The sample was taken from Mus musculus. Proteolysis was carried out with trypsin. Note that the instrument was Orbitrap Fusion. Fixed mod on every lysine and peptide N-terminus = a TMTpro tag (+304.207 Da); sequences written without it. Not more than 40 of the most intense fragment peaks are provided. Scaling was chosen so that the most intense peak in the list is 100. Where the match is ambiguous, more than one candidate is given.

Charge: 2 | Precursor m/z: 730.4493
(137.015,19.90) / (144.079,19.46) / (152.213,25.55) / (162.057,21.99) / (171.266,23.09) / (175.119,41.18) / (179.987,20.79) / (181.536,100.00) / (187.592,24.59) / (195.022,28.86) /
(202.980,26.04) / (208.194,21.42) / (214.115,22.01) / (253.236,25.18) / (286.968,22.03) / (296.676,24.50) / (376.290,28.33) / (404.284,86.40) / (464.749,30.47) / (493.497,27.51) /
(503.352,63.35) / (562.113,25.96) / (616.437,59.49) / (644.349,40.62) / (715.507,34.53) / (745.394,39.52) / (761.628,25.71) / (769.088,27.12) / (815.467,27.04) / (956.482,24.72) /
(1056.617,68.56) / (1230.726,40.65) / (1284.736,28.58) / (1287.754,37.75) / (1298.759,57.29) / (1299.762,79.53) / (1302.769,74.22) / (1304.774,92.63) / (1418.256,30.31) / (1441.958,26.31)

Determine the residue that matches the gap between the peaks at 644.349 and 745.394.
The gap comes to 101.045. The residue that fits is threonine (T), residue mass 101.048.

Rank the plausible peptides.
VVLVTGAGGGLGR
Confidence in the match: 99%

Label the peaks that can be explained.
y(1) 175.119 | y(8) 644.349 | y(9) 745.394 | y(12) 1056.617 | b(1) 404.284 | b(2) 503.352 | b(3) 616.437 | b(4) 715.507 | a(1) 376.290

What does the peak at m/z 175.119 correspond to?
m/z 175.119, ion y(1), the last residue (R), charge 1+.